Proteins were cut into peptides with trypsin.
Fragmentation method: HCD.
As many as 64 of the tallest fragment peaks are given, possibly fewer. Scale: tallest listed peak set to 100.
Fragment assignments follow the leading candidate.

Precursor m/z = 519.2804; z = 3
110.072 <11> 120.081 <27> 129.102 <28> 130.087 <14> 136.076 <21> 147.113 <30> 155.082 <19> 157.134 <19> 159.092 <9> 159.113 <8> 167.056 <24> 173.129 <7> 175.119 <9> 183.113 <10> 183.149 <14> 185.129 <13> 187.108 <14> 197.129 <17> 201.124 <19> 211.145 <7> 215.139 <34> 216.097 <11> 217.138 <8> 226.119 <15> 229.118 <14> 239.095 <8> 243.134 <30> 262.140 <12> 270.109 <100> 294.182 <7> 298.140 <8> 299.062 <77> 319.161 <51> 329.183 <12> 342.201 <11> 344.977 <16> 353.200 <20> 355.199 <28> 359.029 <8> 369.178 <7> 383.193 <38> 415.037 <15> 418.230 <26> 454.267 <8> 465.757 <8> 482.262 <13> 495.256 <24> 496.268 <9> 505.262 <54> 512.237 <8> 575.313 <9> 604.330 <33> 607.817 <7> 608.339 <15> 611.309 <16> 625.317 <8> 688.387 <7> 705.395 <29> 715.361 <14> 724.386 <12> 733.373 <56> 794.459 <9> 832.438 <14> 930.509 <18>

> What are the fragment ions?
y1-H2O 129.102, y1-NH3 130.087, y1 147.113, a2 215.139, b2 243.134, y2 262.140, internal PGD 270.109, y3 319.161, b3 342.201, internal VPGD 369.178, internal PGDL 383.193, y4 418.230, internal PGDLV 482.262, y5 505.262, y6 604.330, y12 2+ 607.817, b6 611.309, y7-H2O 715.361, b7 724.386, y7 733.373, y8 832.438

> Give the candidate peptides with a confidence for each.
* ELVPGDLVEVSVGDK [high, 99%]

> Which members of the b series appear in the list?
b2, b3, b6 and b7.